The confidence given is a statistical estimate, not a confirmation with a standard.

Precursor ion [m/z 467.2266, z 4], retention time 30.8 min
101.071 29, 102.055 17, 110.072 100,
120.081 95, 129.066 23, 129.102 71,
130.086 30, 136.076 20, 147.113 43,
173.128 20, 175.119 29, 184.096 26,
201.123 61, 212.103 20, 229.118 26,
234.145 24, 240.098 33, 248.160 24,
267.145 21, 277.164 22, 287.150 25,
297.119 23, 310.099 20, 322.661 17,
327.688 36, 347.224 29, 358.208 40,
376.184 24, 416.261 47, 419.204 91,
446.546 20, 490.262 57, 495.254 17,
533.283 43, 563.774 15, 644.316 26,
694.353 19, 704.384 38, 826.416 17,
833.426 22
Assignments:
y1 +K: 147.113
y3 +PN: 358.208
b3 +FRD: 419.204
b5 +PQ: 644.316
b5^2+: 322.661
y1-H2O: 129.102
y1-NH3: 130.086
b2-NH3: 287.150
Imm-Q: 101.071
Imm-E: 102.055
Imm-H: 110.072
Imm-F: 120.081
Best candidate: FRDPQQELDNHQPNK
Confidence: probable, 90%
Not ruled out: n/a
PTMs: none | Molecular formula: C79H120N26O27 | Theoretical neutral mass: 1864.8816 Da | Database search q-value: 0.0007 | Protein match: Protein mushroom body miniature (mbm, Q9VPM5) | Protein positions: 68-82 | Species: Drosophila melanogaster | Observed mass: 1864.877 Da | Order taken from the database: F1-D3, P4-Q5, Q6-Q12, P13-N14

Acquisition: The sample comes from Drosophila melanogaster. The peptides come from proteins digested with trypsin. Mass spectrometer Q Exactive, fragmentation HCD.